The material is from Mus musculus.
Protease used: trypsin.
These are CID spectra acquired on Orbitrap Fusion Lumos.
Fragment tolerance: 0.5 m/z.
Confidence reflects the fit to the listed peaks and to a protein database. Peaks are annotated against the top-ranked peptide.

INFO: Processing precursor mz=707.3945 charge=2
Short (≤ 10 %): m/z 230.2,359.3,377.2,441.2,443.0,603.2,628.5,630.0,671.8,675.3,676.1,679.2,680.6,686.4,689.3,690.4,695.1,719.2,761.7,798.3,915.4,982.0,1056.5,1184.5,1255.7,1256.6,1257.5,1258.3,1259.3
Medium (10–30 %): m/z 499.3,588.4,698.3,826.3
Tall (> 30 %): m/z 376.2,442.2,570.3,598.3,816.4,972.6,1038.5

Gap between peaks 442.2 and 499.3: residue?
They sit 57.1 apart, and that matches glycine (G) (residue mass 57.0).

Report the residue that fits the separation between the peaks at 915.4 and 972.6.
Spacing 57.2 -> glycine (G), residue mass 57.0.

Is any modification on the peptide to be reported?
Yes. Reportable: a TMT 6/10/11-plex tag on the N-terminus and a TMT 6/10/11-plex tag on K9.

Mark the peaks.
y1-NH3	359.3
y1	376.2
y1 iso1	377.2
b2	442.2
b2 iso1	443.0
b3	499.3
y3-H2O or a4	570.3
y3	588.4
b4	598.3
precursor-H2O 2+	698.3
y4	719.2
y5	816.4
b6	826.3
y6	915.4
y7	972.6
b8	1038.5

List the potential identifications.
{"[+229.1629]-PDGVPMPDK[+229.1629]": "99%"}

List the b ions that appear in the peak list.
b2, b3, b4, b6 and b8.

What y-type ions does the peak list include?
y1, y3, y4, y5, y6 and y7.